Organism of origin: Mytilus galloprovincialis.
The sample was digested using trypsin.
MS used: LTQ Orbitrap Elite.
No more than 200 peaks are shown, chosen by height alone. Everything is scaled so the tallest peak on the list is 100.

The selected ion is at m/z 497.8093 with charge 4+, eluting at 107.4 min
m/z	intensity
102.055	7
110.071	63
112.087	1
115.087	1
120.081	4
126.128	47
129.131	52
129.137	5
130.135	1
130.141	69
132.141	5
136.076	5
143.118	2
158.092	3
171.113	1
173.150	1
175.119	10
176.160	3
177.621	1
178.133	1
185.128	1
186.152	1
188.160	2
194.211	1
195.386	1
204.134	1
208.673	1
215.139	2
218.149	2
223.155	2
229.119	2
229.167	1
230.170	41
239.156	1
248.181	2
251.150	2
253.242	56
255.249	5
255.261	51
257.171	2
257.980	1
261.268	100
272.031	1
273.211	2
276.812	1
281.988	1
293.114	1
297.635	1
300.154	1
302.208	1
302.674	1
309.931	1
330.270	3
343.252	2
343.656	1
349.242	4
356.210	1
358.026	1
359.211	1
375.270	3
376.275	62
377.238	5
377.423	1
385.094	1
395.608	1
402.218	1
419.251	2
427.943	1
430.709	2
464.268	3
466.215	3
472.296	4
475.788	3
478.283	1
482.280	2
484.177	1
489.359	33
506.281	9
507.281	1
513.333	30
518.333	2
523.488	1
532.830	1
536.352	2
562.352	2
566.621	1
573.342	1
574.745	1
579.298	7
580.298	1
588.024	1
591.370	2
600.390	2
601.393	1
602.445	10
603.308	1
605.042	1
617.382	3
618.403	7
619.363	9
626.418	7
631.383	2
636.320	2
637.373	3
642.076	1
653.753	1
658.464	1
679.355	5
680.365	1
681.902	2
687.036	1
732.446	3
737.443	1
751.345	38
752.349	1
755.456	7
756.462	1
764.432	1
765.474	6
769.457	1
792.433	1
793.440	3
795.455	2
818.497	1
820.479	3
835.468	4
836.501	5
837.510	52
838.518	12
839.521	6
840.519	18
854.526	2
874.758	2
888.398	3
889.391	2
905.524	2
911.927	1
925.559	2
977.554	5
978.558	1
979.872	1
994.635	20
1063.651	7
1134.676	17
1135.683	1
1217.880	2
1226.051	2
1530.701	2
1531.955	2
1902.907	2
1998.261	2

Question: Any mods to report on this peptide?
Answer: Yes, record a TMT 6/10/11-plex tag on the N-terminus, a TMT 6/10/11-plex tag on K2 and a TMT 6/10/11-plex tag on K11.

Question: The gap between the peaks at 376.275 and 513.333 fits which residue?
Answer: For a gap of 137.058, the match is histidine (H), with residue mass 137.059.

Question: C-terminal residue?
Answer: Lysine [K].

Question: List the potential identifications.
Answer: [+229.1629]-AK[+229.1629]EYLAVELHK[+229.1629]
Reliability: confident

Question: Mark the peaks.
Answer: 376.275 y1; 513.333 y2; 257.171 y2²⁺; 626.418 y3; 755.456 y4; 854.526 y5; 925.559 y6; 658.464 b2; 475.788 b4²⁺; 1063.651 b5; 617.382 b7²⁺; 681.902 b8²⁺; 737.443 y4-H2O; 419.251 y5-NH3²⁺; 273.211 a1; 300.154 internal AVE; 102.055 imm E; 110.071 imm H; 136.076 imm Y; 230.170 cleaved tag; 126.128 reporter; 129.131 reporter; 129.137 reporter; 130.135 reporter; 130.141 reporter; 756.462 y4 isotope